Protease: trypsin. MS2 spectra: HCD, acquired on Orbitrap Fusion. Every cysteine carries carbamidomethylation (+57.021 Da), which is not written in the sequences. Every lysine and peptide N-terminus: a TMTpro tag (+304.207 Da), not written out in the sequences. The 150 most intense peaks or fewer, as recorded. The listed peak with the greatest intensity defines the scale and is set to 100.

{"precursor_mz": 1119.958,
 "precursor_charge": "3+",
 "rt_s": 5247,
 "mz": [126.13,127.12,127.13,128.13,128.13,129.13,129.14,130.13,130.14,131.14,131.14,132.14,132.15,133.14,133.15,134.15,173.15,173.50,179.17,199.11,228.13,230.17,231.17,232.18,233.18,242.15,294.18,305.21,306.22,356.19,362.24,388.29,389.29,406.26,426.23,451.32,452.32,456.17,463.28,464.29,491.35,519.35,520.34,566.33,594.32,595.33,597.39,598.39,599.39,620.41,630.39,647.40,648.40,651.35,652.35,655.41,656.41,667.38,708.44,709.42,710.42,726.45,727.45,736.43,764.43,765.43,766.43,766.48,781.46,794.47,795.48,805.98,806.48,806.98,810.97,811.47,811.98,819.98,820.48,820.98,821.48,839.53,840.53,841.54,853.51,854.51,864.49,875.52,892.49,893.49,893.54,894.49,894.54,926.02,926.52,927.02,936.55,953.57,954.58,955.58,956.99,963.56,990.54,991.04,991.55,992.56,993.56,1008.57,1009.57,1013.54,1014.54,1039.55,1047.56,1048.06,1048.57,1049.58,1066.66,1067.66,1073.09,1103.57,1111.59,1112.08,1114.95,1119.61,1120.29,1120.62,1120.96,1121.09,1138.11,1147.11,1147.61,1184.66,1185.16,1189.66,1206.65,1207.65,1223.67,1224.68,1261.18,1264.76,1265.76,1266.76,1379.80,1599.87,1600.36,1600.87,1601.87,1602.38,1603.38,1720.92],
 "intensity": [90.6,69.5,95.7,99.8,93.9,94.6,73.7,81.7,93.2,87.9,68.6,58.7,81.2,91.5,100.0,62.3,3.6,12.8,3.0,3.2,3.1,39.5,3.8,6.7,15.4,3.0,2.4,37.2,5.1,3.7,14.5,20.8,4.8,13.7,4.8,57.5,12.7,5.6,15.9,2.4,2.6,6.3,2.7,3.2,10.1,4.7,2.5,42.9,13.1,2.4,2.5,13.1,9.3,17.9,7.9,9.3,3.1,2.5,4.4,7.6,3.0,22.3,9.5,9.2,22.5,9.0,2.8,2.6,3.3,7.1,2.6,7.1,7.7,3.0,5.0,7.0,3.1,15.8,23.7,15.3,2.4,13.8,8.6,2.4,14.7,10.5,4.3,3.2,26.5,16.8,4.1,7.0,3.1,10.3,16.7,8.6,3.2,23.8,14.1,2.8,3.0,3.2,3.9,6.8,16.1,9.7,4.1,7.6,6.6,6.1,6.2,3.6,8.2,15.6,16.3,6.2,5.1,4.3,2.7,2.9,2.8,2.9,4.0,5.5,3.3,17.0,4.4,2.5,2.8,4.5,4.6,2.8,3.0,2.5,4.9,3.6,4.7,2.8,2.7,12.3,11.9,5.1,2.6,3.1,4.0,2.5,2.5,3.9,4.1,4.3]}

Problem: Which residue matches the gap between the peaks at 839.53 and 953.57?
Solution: The distance between the peaks is 114.04, which fits the residue mass of asparagine (N), 114.04.

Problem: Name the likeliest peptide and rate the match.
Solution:
#1 GTMGLQVGASKPDENPTINLQFK (99%)

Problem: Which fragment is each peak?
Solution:
* 133.15 = reporter ion
* 128.13 = reporter ion
* 127.13 = reporter ion
* 129.13 = reporter ion
* 128.13 = reporter ion
* 130.14 = reporter ion
* 133.14 = reporter ion
* 126.13 = reporter ion
* 131.14 = reporter ion
* 130.13 = reporter ion
* 132.15 = reporter ion
* 129.14 = reporter ion
* 127.12 = reporter ion
* 131.14 = reporter ion
* 134.15 = reporter ion
* 132.14 = reporter ion
* 451.32 = y1
* 598.39 = y2
* 305.21 = intact tag
* 892.49 = b6
* 953.57 = y5
* 820.48 = b11^2+ isotope
* 764.43 = b5
* 726.45 = y3
* 651.35 = b4
* 893.49 = b6 isotope
* 926.52 = b13^2+ isotope
* 1048.57 = b15^2+ 2nd isotope
* 991.55 = b7
* 463.28 = b2
* 819.98 = b11^2+
* 1048.06 = b15^2+ isotope
* 820.98 = b11^2+ 2nd isotope
* 362.24 = b1
* 954.58 = y5 isotope
* 839.53 = y4
* 599.39 = y2 isotope
* 452.32 = y1 isotope
* 1264.76 = y8
* 1265.76 = y8 isotope
* 926.02 = b13^2+
* 594.32 = b3
* 992.56 = b7 isotope
* 727.45 = y3 isotope
* 648.40 = int. GASK
* 736.43 = a5
* 765.43 = b5 isotope
* 840.53 = y4 isotope
* 927.02 = b13^2+ 2nd isotope
* 1047.56 = b15^2+
* 652.35 = b4 isotope
* 709.42 = y3-NH3
* 811.47 = b11-H2O^2+ isotope
* 894.49 = b6 2nd isotope
* 991.04 = b14^2+ isotope
* 456.17 = int. PDEN
* 1066.66 = y6
* 306.22 = intact tag isotope
* 1266.76 = y8 2nd isotope
* 810.97 = b11-H2O^2+
* 1206.65 = b10
* 426.23 = int. NPTI
* 595.33 = b3 isotope
* 708.44 = y3-H2O
* 864.49 = a6
* 1067.66 = y6 isotope
* 993.56 = b7 2nd isotope
* 990.54 = b14^2+
* 356.19 = int. NLQ
* 1207.65 = b10 isotope
* 936.55 = y5-NH3
* 963.56 = a7
* 199.11 = int. PT
* 566.33 = a3
* 811.98 = b11-H2O^2+ 2nd isotope
* 228.13 = int. QV
* 710.42 = y3-NH3 isotope
* 242.15 = int. LQ
* 766.43 = b5 2nd isotope
* 955.58 = y5 2nd isotope
* 520.34 = int. SK
* 667.38 = int. PTINLQ
* 464.29 = b2 isotope
* 841.54 = y4 2nd isotope
* 821.48 = b11^2+ 3rd isotope

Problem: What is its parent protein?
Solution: AP-3 complex subunit mu-2 (Ap3m2, P53678), residues 356 to 378.

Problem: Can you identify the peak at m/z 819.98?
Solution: m/z: 819.98 | Ion: b11^2+ | Description: the first 11 residues (GTMGLQVGASK), charge 2+